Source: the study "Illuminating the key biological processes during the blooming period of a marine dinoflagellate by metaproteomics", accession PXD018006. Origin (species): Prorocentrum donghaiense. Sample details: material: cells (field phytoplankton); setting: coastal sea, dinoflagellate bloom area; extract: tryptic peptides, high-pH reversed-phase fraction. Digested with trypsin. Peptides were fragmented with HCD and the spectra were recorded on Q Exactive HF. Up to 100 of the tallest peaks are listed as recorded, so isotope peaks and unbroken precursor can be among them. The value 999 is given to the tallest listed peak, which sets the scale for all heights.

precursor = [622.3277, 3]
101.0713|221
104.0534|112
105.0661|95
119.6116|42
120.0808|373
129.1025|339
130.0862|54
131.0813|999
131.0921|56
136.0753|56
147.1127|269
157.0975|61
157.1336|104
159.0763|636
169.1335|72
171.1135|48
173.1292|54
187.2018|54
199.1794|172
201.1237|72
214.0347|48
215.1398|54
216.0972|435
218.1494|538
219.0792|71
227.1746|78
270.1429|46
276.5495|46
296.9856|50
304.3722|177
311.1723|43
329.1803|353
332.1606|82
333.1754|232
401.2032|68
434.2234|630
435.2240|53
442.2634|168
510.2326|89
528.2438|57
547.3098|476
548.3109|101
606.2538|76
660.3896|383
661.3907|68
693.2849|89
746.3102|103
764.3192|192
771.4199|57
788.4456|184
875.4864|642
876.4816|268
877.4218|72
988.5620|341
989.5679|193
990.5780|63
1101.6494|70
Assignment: no confident match
Precursor neutral mass: 1863.961 Da